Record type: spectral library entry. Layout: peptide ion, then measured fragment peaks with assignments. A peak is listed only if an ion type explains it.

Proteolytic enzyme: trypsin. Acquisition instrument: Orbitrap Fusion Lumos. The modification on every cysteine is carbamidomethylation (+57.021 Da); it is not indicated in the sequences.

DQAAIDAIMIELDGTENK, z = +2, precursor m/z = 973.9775
201.124 42 int(ID-CO)
216.098 92 a2+
217.137 56 int(IM-CO)
226.082 63 b2-H2O+
227.067 77 b2-NH3+
229.118 83 int(ID)
244.094 784 b2+
245.131 56 int(IM)
261.158 137 y2+
271.142 45 int(QAA)
297.121 53 b3-H2O+
298.105 83 b3-NH3+
300.156 198 int(AID)
315.131 999 b3+
316.168 48 int(AIM)
358.171 62 a4+
368.158 46 b4-H2O+
369.142 182 b4-NH3+
371.193 120 int(AAID)
372.191 64 y3-H2O+
374.176 67 int(MIE)
386.168 510 b4+
390.200 78 y3+
431.197 86 int(DAIM)
487.257 56 int(IMIE)
491.248 98 y4+
499.251 101 b5+
530.257 52 y5-H2O+
548.267 480 y5+
596.267 56 b6-H2O+
614.277 60 b6+
663.294 299 y6+
667.301 43 b7-H2O+
685.313 209 b7+
758.368 56 y7-H2O+
776.375 249 y7+
798.396 67 b8+
887.409 85 y8-H2O+
905.416 361 y8+
1018.496 224 y9+
1132.507 69 y10-NH3+
1149.537 561 y10+
1244.597 44 y11-H2O+
1262.617 261 y11+
1333.652 187 y12+
1430.702 48 y13-H2O+
1431.661 48 y13-NH3+
1448.680 393 y13+
1561.757 171 y14+
1632.783 77 y15+
Match confidence: 99%